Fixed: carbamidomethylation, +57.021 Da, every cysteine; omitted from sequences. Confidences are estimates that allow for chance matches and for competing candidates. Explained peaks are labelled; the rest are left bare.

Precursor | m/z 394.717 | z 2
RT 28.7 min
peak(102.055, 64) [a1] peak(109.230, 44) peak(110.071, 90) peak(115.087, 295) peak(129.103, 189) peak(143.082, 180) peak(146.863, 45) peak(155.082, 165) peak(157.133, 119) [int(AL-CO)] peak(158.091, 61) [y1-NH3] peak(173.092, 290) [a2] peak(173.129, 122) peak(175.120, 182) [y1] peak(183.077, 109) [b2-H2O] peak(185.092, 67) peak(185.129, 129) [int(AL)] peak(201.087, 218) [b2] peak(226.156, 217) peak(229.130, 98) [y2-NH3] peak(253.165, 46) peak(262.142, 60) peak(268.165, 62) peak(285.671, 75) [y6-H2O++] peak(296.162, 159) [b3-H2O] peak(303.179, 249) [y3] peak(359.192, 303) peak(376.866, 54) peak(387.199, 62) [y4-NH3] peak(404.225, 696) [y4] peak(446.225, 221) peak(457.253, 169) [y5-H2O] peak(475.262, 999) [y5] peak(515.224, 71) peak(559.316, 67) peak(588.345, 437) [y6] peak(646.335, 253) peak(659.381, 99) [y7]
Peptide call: EALATGAR (prob. 99%)
Modifications: none
Elemental formula: C32H57N11O12
Explained intensity: 62%
Cleavages seen: 6 of 7
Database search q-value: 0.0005
Protein: Saccharopine dehydrogenase [NAD(+), L-lysine-forming] (LYS1, P38998)
Location: 185-192

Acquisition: The sample under study is from Saccharomyces cerevisiae. Recorded for this sample: material: mitochondria. Digestion was done with trypsin. Analysis was carried out on Orbitrap Exploris 480.